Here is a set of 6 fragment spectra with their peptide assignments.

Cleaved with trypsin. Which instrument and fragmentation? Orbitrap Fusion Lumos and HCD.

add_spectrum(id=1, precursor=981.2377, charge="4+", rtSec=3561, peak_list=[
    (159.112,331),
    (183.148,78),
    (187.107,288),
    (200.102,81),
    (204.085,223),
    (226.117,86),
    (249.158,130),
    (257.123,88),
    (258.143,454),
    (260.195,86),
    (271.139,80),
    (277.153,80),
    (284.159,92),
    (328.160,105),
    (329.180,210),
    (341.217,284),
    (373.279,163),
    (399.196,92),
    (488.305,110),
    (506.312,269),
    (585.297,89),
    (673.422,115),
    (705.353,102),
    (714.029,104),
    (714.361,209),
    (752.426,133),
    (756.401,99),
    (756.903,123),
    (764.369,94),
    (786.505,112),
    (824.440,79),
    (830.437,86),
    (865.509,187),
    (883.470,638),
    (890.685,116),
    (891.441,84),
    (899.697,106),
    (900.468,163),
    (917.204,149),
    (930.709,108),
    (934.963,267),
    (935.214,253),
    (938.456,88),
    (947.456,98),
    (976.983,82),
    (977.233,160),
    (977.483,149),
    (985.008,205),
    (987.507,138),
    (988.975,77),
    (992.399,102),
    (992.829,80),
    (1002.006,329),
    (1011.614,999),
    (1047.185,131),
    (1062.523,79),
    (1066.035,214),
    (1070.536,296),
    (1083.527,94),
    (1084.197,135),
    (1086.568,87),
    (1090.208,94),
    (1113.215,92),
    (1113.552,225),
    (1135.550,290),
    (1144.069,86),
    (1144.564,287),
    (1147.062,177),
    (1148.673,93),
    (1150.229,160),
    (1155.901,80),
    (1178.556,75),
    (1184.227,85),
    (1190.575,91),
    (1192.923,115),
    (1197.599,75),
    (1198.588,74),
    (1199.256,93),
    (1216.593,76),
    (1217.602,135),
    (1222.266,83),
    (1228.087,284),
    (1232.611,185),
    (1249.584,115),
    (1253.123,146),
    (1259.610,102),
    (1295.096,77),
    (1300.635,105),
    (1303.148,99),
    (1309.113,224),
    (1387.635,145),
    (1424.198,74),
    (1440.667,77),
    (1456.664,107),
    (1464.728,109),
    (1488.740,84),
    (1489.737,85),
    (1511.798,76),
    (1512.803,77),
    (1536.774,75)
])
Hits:
#1 SVAAQQAQYKDQVAFFHGC[+57.0215]FVNYNHPQLGKDLIK: 0.99
Calculated mass: 3920.9421 Da | Precursor mass error: -5.2 ppm
Peak assignments: 159.11 [a_2], 187.11 [b_2], 258.14 [b_3], 260.20 [y_2], 271.14 [AAQ internal], 328.16 [AQQ internal], 329.18 [b_4], 373.28 [y_3], 399.20 [AAQQ internal], 488.31 [y_4], 506.31 [y_9^2], 585.30 [b_6], 673.42 [y_6], 714.03 [y_18^3], 714.36 [y_18^3 M+1], 786.51 [y_7], 947.46 [b_9], 976.98 [parent-17^4], 977.23 [parent-17^4 M+1], 977.48 [parent-17^4 M+2], 988.98 [b_18^2], 1002.01 [y_17^2], 1011.61 [y_9], 1070.54 [y_18^2], 1113.22 [y_28^3], 1113.55 [y_28^3 M+1], 1135.55 [y_19-17^2], 1144.07 [y_19^2], 1148.67 [y_10], 1155.90 [y_29^3], 1190.58 [b_11], 1198.59 [y_30^3], 1217.60 [y_20^2], 1222.27 [y_31^3], 1253.12 [y_21^2], 1387.64 [b_24^2], 1424.20 [y_24^2], 1488.74 [b_14], 1489.74 [b_14 M+1]

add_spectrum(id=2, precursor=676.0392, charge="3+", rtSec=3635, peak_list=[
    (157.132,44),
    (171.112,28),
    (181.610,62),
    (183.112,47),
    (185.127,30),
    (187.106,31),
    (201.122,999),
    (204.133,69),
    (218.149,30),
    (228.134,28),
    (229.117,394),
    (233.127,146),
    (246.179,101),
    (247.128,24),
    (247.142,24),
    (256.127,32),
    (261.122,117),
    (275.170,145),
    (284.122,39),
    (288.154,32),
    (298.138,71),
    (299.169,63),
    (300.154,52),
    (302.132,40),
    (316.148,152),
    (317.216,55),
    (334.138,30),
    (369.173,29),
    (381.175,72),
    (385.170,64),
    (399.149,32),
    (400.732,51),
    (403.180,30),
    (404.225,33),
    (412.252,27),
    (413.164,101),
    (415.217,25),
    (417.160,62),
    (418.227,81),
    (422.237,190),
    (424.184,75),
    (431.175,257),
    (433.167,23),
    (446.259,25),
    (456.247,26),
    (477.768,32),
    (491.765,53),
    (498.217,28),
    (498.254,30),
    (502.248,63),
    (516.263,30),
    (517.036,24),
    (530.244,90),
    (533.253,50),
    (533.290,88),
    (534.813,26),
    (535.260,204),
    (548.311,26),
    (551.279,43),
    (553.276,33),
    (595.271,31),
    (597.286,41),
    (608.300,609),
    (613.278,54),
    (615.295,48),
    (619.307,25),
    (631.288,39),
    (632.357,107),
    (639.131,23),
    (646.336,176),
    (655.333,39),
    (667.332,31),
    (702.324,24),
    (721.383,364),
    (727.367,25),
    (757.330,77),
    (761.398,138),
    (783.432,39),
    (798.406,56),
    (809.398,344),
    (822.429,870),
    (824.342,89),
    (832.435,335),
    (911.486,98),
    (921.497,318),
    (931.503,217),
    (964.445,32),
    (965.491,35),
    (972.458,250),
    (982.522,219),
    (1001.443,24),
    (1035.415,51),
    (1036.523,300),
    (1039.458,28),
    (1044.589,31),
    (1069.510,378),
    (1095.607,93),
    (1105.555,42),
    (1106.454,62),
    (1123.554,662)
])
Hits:
#1 ALNLQDKQAIVAEVSEVAK: 0.99
Calculated mass: 2025.1106 Da | Precursor mass error: -7.3 ppm
Peak assignments: 157.13 [a_2], 185.13 [b_2], 201.12 [y_2-17], 218.15 [y_2], 298.14 [EVS-18 internal], 299.17 [b_3], 300.15 [VAE internal], 316.15 [EVS internal], 317.22 [y_3], 412.25 [b_4], 415.22 [VSEV internal], 446.26 [y_4], 456.25 [b_8^2], 491.77 [b_9^2], 516.26 [y_5-17], 533.29 [y_5], 548.31 [b_10^2], 632.36 [y_6], 655.33 [b_6], 761.40 [y_7], 783.43 [b_7], 832.44 [y_8], 911.49 [b_8], 921.50 [y_17^2], 931.50 [y_9], 965.49 [b_9-17], 982.52 [b_9], 1044.59 [y_10], 1095.61 [b_10]

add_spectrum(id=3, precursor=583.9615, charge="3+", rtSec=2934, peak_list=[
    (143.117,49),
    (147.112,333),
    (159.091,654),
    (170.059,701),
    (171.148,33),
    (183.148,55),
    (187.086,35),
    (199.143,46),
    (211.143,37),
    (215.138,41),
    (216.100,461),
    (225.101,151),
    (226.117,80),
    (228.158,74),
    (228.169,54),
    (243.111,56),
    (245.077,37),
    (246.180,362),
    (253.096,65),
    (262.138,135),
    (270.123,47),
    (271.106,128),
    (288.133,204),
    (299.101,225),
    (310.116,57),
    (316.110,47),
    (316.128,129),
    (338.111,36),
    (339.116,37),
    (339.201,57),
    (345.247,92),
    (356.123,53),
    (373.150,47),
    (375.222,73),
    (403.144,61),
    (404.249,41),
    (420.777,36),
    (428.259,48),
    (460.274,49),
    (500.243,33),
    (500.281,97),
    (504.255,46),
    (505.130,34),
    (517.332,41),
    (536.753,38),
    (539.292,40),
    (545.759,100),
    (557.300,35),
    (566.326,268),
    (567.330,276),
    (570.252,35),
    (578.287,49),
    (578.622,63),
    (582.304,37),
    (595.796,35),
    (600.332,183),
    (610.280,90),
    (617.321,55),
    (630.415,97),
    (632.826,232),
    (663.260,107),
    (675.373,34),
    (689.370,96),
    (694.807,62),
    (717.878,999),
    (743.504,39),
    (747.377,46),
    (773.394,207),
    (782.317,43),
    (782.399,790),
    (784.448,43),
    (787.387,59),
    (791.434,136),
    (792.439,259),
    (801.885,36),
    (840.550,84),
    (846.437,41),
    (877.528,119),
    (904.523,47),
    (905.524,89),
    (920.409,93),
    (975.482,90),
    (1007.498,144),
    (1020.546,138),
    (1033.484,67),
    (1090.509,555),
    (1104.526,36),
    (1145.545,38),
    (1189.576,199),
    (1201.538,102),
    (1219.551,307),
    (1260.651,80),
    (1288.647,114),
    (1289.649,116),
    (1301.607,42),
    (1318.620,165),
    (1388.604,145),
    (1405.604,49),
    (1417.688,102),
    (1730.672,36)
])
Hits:
#1 WEGITRPYSAEDVVK: 0.99
Calculated mass: 1748.8733 Da | Precursor mass error: -6.1 ppm
Peak assignments: 147.11 [y_1], 159.09 [W immonium], 228.17 [y_2-18], 246.18 [y_2], 288.13 [a_2], 316.11 [AED internal], 316.13 [b_2], 345.25 [y_3], 373.15 [b_3], 403.14 [SAED internal], 428.26 [GITR internal], 460.27 [y_4], 504.26 [y_9^2], 578.29 [parent-17^3], 578.62 [parent-17^3 M+1], 582.30 [y_10^2], 632.83 [y_11^2], 663.26 [PYSAED internal], 689.37 [y_12^2], 694.81 [b_12-17^2], 717.88 [y_13^2], 747.38 [y_7], 773.39 [y_14-18^2], 782.40 [y_14^2], 1007.50 [y_9], 1388.60 [b_12-17]

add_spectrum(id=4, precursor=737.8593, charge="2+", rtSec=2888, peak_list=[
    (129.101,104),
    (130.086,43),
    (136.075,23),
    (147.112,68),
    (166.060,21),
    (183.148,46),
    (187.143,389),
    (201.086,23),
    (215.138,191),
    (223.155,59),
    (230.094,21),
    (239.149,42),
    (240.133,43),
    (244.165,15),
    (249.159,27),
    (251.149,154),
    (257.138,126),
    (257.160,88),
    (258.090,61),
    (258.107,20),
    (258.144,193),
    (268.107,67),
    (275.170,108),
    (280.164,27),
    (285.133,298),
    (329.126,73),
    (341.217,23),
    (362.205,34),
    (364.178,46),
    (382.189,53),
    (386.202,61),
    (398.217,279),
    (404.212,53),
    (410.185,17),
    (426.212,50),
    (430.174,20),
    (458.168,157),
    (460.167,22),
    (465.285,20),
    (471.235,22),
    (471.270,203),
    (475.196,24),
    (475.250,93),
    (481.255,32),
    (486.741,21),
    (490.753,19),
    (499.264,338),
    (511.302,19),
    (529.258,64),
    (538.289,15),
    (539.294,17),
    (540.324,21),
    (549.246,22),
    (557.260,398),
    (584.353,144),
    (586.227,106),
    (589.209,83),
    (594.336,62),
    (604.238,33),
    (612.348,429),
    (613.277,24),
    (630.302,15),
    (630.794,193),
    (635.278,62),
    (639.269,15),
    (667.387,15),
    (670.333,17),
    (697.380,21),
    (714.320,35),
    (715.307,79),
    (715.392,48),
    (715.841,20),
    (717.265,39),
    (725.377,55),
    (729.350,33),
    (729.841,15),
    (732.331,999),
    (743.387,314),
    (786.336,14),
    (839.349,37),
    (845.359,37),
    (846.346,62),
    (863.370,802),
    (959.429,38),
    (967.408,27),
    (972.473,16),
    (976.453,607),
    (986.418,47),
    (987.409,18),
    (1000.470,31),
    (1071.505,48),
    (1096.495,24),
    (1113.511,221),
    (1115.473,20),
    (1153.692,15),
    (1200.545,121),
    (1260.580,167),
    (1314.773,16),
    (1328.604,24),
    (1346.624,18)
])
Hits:
#1 TIFHLMPC[+57.0215]AEQK: 0.99
Calculated mass: 1473.7108 Da | Precursor mass error: -4.6 ppm
Peak assignments: 129.10 [y_1-18], 130.09 [y_1-17], 147.11 [y_1], 187.14 [a_2], 201.09 [AE internal], 215.14 [b_2], 223.16 [HL-28 internal], 230.09 [PC[+57.0215]-28 internal], 251.15 [HL internal], 257.14 [FH-28 internal], 257.16 [y_2-18], 258.09 [PC[+57.0215] internal], 258.11 [EQ internal], 258.14 [y_2-17], 275.17 [y_2], 285.13 [FH internal], 329.13 [PC[+57.0215]A internal], 362.21 [b_3], 382.19 [HLM internal], 386.20 [y_3-18], 398.22 [IFH internal], 404.21 [y_3], 458.17 [PC[+57.0215]AE internal], 460.17 [MPC[+57.0215]A internal], 471.27 [a_4], 475.25 [y_4], 481.26 [b_4-18], 499.26 [b_4], 511.30 [IFHL internal], 529.26 [FHLM internal], 557.26 [y_9^2], 584.35 [a_5], 586.23 [PC[+57.0215]AEQ internal], 594.34 [b_5-18], 612.35 [b_5], 630.79 [y_10^2], 635.28 [y_5], 714.32 [y_6-18], 715.31 [y_6-17], 715.39 [a_6], 725.38 [b_6-18], 729.35 [parent-17^2], 732.33 [y_6], 743.39 [b_6], 845.36 [y_7-18], 846.35 [y_7-17], 863.37 [y_7], 959.43 [y_8-17], 972.47 [a_8], 976.45 [y_8], 1000.47 [b_8], 1071.51 [b_9], 1096.50 [y_9-17], 1113.51 [y_9], 1200.55 [b_10], 1260.58 [y_10], 1328.60 [b_11]

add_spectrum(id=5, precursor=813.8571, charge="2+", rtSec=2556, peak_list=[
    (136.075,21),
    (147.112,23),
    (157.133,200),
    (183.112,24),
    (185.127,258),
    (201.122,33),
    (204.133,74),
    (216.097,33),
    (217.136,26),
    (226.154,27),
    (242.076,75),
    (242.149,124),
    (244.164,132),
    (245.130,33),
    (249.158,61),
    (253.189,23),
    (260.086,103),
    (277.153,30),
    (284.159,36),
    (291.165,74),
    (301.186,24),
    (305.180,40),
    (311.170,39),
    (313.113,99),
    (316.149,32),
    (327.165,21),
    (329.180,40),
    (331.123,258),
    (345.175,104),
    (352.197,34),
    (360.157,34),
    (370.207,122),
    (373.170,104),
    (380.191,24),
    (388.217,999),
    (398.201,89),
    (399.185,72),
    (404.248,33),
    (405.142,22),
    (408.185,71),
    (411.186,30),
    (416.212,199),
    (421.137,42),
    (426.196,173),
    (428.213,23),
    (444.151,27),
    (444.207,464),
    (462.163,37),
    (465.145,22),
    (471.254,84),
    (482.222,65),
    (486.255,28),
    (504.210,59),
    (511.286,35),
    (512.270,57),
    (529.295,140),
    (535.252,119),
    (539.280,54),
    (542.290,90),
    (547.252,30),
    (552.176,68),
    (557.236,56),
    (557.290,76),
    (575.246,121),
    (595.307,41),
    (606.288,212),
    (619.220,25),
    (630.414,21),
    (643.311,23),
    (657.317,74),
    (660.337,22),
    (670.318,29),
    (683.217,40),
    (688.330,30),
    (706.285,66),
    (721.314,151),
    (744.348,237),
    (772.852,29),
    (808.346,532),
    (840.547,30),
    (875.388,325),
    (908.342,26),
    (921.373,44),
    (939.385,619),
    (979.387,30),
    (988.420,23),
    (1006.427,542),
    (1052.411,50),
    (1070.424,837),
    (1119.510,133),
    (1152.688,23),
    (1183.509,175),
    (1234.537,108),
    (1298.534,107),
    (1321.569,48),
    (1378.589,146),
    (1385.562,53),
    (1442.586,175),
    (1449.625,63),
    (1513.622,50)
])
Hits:
#1 IAGSDIMMSDAM[+15.9949]PSGK: 0.99
Calculated mass: 1625.7099 Da | Precursor mass error: -6.3 ppm
Peak assignments: 147.11 [y_1], 157.13 [a_2], 185.13 [b_2], 204.13 [y_2], 216.10 [AGS internal], 217.14 [IM-28 internal], 242.08 [GSD-18 internal], 242.15 [b_3], 245.13 [IM internal], 260.09 [GSD internal], 291.17 [y_3], 301.19 [a_4], 311.17 [b_4-18], 316.15 [SDI internal], 329.18 [b_4], 331.12 [AGSD internal], 360.16 [DIM internal], 370.21 [y_4-18], 373.17 [GSDI internal], 388.22 [y_4], 405.14 [MSDA internal], 416.21 [a_5], 421.14 [SDAM[+15.9949] internal], 426.20 [b_5-18], 444.21 [b_5], 465.15 [MMSD internal], 471.25 [y_5-64], 529.30 [a_6], 535.25 [y_5], 539.28 [b_6-18], 542.29 [y_6-64], 557.29 [b_6], 606.29 [y_6], 657.32 [y_7-64], 660.34 [a_7], 670.32 [b_7-18], 688.33 [b_7], 721.31 [y_7], 744.35 [y_8-64], 808.35 [y_8], 875.39 [y_9-64], 921.37 [y_9-18], 939.39 [y_9], 1006.43 [y_10-64], 1052.41 [y_10-18], 1070.42 [y_10], 1119.51 [y_11-64], 1183.51 [y_11], 1234.54 [y_12-64], 1298.53 [y_12], 1321.57 [y_13-64], 1378.59 [y_14-64], 1385.56 [y_13], 1442.59 [y_14], 1449.63 [y_15-64], 1513.62 [y_15]

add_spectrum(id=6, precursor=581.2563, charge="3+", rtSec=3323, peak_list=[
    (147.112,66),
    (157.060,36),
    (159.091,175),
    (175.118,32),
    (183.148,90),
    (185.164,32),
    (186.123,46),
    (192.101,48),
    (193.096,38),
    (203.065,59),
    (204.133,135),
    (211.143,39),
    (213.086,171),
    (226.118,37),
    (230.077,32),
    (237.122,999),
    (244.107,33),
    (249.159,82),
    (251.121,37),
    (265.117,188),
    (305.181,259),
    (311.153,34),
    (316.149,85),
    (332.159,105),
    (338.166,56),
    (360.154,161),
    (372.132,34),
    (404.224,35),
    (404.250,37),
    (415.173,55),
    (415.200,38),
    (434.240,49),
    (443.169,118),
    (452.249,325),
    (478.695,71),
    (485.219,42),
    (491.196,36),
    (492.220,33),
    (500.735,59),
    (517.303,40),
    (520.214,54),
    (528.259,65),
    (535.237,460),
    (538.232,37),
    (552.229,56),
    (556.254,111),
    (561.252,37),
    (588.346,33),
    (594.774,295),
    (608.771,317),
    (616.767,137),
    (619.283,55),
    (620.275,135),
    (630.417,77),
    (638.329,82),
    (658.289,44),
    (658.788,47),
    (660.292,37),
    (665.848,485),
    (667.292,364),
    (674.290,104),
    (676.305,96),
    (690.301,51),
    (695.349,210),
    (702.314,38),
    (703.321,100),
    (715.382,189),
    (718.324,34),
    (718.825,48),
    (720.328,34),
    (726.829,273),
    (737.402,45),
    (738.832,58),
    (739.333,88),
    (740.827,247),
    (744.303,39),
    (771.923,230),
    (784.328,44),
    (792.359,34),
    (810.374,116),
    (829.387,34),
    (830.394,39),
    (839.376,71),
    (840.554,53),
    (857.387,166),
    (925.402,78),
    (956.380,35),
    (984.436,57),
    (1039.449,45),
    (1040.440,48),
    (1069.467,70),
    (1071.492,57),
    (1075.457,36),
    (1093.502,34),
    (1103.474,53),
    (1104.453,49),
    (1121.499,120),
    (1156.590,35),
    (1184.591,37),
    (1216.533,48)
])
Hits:
#1 ASM[+15.9949]HIFNDDGWFTGK: 0.99
Calculated mass: 1740.7566 Da | Precursor mass error: -5.5 ppm
Peak assignments: 147.11 [y_1], 159.09 [W immonium], 186.12 [y_2-18], 204.13 [y_2], 213.09 [b_4-18^2], 305.18 [y_3], 311.15 [y_5-17^2], 372.13 [SM[+15.9949]H internal], 415.17 [a_4], 434.24 [y_4-18], 443.17 [b_4], 452.25 [y_4], 485.22 [SM[+15.9949]HI internal], 492.22 [GWFT internal], 528.26 [a_5], 556.25 [b_5], 638.33 [y_5], 695.35 [y_6], 703.32 [b_6], 718.83 [y_12^2], 810.37 [y_7], 925.40 [y_8], 1039.45 [y_9], 1040.44 [b_10-64]